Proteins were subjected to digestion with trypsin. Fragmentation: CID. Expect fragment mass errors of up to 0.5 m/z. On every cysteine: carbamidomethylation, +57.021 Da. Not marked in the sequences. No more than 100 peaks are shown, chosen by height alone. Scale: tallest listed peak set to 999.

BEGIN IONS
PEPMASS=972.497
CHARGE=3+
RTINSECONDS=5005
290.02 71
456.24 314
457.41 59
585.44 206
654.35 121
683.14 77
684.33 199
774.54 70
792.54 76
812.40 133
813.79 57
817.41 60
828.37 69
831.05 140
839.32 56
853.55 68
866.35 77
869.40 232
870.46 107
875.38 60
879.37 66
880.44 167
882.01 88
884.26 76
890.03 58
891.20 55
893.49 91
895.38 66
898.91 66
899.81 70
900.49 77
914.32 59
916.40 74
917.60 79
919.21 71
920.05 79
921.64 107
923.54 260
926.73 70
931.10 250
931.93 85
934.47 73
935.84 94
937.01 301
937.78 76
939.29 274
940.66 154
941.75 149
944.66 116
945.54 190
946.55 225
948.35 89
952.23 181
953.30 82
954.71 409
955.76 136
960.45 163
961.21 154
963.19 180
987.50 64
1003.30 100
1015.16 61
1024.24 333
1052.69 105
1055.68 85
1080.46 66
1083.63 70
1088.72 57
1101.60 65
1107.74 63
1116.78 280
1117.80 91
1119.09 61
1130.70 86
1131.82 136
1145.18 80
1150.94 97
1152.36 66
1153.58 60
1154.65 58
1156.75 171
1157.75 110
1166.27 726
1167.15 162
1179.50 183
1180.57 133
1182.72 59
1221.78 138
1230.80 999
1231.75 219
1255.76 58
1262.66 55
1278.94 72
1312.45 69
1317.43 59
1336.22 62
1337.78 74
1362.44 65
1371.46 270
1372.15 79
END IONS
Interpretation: DLDAVDGGAHLDSPLALVTDAGQVEPLAR (99%)
PTMs: none
Chemical formula: C125H203N35O45
Intensity explained: 38%
Bond coverage: 11 of 28
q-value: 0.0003
Precursor neutral mass: 2914.469 Da
Residues the ladder does not order: D1-D12, S13-A16, D20-A21, P26-A28
Marked peaks: 456.24 y4, 457.41 y4 iso1, 585.44 y5, 684.33 y6, 774.54 b16++, 812.40 y7, 831.05 b17++, 869.40 y8 or y17++, 880.44 b18++, 931.10 b19++, 1024.24 b21++, 1052.69 b22++, 1116.78 b23++, 1166.27 b24++, 1179.50 b12, 1180.57 b12 iso1, 1221.78 b25-H2O++, 1230.80 b25++, 1255.76 y12, 1371.46 b28++